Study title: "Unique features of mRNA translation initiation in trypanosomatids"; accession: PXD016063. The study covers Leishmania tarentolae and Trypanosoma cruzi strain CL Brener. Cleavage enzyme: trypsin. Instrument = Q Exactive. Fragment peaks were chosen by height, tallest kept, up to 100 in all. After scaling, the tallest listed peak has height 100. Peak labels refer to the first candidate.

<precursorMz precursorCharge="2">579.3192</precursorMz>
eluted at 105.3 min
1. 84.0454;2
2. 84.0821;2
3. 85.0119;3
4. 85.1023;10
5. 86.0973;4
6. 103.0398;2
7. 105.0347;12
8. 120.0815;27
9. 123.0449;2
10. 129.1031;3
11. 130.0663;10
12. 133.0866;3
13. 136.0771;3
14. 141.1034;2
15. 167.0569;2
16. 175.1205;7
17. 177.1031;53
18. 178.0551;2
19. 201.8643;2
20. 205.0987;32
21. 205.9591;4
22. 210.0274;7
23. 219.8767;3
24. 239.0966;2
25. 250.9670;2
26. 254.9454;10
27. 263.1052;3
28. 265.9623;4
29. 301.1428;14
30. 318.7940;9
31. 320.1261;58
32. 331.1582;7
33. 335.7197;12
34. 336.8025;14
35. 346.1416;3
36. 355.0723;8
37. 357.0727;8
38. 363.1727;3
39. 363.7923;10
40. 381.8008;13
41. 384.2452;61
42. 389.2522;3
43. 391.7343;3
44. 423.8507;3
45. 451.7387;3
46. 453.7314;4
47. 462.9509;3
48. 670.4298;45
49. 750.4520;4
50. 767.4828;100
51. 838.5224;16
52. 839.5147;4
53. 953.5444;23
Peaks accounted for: y_1 (175.1205), y_3 (389.2522), y_6 (670.4298), y_6^2 (335.7197), y_7 (767.4828), y_7^2 (384.2452), y_8 (838.5224), y_9 (953.5444), b_2 (205.0987), b_3 (320.1261), y_7-NH3 (750.4520), a_2 (177.1031), internal FD (263.1052), imm. L/I (86.0973), imm. F (120.0815)
Best hit: GFDAPPALTLR (0.99)
Mods: none
Theoretical neutral mass: 1156.6241 Da
Precursor error: -0.2 ppm
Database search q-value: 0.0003
Precursor neutral mass: 1156.624 Da
Residues whose order the peaks leave open: G1-F2, P6-L8, T9-L10